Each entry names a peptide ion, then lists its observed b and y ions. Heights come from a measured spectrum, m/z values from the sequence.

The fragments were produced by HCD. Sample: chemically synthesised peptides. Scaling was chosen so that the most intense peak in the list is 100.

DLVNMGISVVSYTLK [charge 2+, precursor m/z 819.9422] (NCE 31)
1311.698/53 "y(12)"
1197.655/32 "y(11)"
1066.614/100 "y(10)"
1009.593/25 "y(9)"
896.509/93 "y(8)"
809.477/24 "y(7)"
710.408/29 "y(6)"
630.292/10 "b(6)"
611.340/37 "y(5)"
573.270/15 "b(5)"
524.308/12 "y(4)"
442.230/22 "b(4)"
361.245/21 "y(3)"
328.187/34 "b(3)"
260.197/10 "y(2)"
229.118/93 "b(2)"
147.113/23 "y(1)"

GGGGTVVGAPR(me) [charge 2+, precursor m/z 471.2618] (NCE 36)
827.473/1 "y(9)"
770.452/2 "y(8)"
713.430/10 "y(7)"
612.383/40 "y(6)"
513.314/100 "y(5)"
429.209/1 "b(6)"
414.246/81 "y(4)"
357.224/5 "y(3)"
330.141/6 "b(5)"
286.187/10 "y(2)"
229.093/7 "b(4)"
189.135/11 "y(1)"
172.072/6 "b(3)"
115.050/5 "b(2)"

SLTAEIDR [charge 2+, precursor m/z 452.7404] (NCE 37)
704.357/100 "y(6)"
603.310/50 "y(5)"
532.273/45 "y(4)"
403.230/31 "y(3)"
302.171/4 "b(3)"
290.146/9 "y(2)"
201.123/29 "b(2)"
175.119/57 "y(1)"